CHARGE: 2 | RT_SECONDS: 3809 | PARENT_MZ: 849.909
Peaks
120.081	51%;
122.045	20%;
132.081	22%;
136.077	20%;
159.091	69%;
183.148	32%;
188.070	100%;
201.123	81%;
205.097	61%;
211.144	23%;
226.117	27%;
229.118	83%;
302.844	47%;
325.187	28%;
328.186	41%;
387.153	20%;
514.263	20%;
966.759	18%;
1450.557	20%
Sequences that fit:
1. DIVWAQEEPLNAGAW - fairly high
Molecular formula: C78H111N19O24
Theoretical neutral mass: 1697.8049 Da
Cleavages seen: 4 of 14
Stretches of unproven order: D1-I2, A5-A14
Peak assignments: 159.091 [imm(W)], 183.148 [PL-CO internal], 201.123 [a2+], 205.097 [y1+], 211.144 [PL internal], 229.118 [b2+], 325.187 [PLN internal], 328.186 [b3+], 387.153 [QEE internal], 514.263 [b4+]

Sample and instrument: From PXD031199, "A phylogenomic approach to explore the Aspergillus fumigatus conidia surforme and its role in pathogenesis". Conditions of this sample: material: conidial surface peptides (trypsin shaving); medium: potato dextrose agar. Digestion protease: trypsin. Measured on Q Exactive HF.